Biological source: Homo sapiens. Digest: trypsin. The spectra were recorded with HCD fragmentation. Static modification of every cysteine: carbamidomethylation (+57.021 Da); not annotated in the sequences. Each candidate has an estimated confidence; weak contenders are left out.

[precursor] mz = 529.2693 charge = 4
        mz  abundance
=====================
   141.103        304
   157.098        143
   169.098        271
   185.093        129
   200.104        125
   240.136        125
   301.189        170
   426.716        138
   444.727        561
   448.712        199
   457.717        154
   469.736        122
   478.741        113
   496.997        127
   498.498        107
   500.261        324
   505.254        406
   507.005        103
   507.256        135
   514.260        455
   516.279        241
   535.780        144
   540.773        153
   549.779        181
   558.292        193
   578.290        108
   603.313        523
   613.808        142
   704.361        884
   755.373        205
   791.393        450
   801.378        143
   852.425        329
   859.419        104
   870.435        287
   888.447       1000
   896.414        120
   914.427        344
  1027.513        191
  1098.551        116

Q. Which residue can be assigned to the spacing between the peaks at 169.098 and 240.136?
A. gap=71.038; residue=alanine (A); residue mass=71.037

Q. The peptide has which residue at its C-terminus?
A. K = lysine.

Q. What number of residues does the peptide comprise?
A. Peptide length = 22 residues.

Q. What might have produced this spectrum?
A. APASEKGDGTLAQPSTSSQGPK - 0.99

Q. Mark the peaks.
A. y9 888.447, y7 704.361, y9++ 444.727, y6 603.313, b11++ 514.260, y8 791.393, b11-H2O++ 505.254, b10 914.427, a2 141.103, y9-H2O 870.435, b2 169.098, y5 516.279, b10-H2O++ 448.712, b11 1027.513, b12++ 549.779, y3 301.189, b10++ 457.717, b12-H2O++ 540.773, PS-CO internal 157.098, b13++ 613.808, PS internal 185.093, AQ internal 200.104, b3 240.136, b10-H2O 896.414, b12 1098.551

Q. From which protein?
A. Myosin light chain kinase 2, skeletal/cardiac muscle (MYLK2, Q9H1R3), residues 56 to 77.

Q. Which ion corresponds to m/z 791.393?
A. The peak at m/z 791.393 is assigned to y8, which represents the last 8 residues (STSSQGPK), charge 1+.

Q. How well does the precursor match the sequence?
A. Taking 529.2645 as the calculated m/z, the error equals +9.1 ppm.